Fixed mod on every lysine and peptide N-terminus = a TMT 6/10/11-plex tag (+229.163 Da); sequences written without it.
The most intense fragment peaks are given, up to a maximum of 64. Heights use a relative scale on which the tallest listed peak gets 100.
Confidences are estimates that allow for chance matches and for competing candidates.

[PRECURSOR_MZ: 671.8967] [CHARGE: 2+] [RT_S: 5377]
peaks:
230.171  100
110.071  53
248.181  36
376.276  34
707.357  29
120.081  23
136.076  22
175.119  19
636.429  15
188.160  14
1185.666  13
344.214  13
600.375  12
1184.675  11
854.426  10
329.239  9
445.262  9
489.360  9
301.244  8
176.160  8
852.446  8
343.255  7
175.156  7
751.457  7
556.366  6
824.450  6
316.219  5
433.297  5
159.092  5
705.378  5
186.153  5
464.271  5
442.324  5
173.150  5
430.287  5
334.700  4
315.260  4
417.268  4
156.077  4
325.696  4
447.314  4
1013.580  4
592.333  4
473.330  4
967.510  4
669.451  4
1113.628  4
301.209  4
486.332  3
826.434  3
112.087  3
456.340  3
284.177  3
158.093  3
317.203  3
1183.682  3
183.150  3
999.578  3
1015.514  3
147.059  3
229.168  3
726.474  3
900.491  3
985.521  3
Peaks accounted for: y1 +K = 376.276, y2 +I = 489.360, y3 +F = 636.429, y4 +D = 751.457, y6 +TF = 999.578, b1 +N = 344.214, b2 +T = 445.262, b3 +F = 592.333, b4 +D = 707.357, b5 +F = 854.426, b6 +I = 967.510, a1 = 316.219, a2 = 417.268, a5 = 826.434, immonium F = 120.081, intact tag = 230.171
Peptide call: NTFDFIK - 0.90
Precursor error: +6.7 ppm
Bonds covered: 6 of 6
Protein match: U5 small nuclear ribonucleoprotein 200 kDa helicase (SNRNP200, O75643)
Location: 313-319
Organism: Homo sapiens
Neutral mass: 1341.779 Da
Specificity: one end was not made by the enzyme
Residues whose order the peaks leave open: none

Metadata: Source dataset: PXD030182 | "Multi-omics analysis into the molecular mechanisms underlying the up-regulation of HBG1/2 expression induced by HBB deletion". Source organism: Homo sapiens. Conditions of this sample: strain: HUDEP2; material: cells; mixed conditions: wild type and HBB knockout. The proteins had been digested by trypsin. Fragmentation: HCD; instrument: LTQ Orbitrap.